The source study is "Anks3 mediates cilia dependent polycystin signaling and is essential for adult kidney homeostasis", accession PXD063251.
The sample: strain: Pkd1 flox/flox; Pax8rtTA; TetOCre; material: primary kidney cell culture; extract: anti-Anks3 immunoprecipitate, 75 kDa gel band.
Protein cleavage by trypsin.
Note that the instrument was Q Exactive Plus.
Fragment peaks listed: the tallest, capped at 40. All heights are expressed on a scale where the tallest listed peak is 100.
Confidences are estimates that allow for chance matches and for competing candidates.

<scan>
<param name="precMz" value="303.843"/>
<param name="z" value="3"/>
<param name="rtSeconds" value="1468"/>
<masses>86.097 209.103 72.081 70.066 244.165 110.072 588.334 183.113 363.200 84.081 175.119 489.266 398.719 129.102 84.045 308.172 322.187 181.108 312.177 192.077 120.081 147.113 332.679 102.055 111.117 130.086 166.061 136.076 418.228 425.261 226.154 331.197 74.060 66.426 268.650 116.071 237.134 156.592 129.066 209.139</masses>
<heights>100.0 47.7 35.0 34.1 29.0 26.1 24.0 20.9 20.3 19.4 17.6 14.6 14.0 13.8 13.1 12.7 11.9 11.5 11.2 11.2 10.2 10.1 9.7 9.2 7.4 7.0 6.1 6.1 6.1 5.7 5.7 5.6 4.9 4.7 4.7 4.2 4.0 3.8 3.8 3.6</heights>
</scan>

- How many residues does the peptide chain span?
  Length: 9 residues.

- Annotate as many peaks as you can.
  147.113 y1
74.060 y1++
244.165 y2
331.197 y3
418.228 y4
489.266 y5
588.334 y6
363.200 y7++
398.719 y8++
322.187 b3
129.102 y1-H2O
130.086 y1-NH3
226.154 y2-H2O
181.108 internal AH-CO
209.103 internal AH
209.139 internal HV-CO
237.134 internal HV
308.172 internal AHV
70.066 imm. P
72.081 imm. V
84.081 imm. K-NH3
86.097 imm. L/I
110.072 imm. H

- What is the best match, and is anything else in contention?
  {"LAHVASSPK": "99%"}

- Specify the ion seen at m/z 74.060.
  The ion y1++ gives the peak at m/z 74.060; it corresponds to the last residue (K), charge 2+.